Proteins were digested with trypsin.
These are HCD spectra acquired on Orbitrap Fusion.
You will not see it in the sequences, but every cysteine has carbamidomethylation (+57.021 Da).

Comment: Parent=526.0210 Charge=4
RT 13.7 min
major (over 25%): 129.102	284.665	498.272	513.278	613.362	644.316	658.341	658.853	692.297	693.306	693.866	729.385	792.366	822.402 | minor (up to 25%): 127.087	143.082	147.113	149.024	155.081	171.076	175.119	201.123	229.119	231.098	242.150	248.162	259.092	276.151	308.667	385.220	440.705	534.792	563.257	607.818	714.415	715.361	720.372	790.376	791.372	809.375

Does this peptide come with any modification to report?
The answer is no.

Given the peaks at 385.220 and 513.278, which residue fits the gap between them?
A gap of 128.058 fits glutamine (Q), residue mass 128.059.

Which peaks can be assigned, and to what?
ion	m/z
y1 +K	147.113
y5	613.362
y6 +T	714.415
y10^2+	607.818
y11^2+ +T	658.341
y12^2+ +A	693.866
y13^2+ +A	729.385
b3 +IRD	385.220
b4 +Q	513.278
b5 +M	644.316
b6 +A	715.361
y1-H2O	129.102
y9-NH3^2+	534.792
y13-H2O^2+	720.372
b2-NH3^2+	127.087
internal AA	143.082
internal TE	231.098
internal LQ	242.150

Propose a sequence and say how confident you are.
IRDQMAATEQDKTPLQQK (confidence 99%)

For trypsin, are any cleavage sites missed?
Yes, 2: after R2 and K12.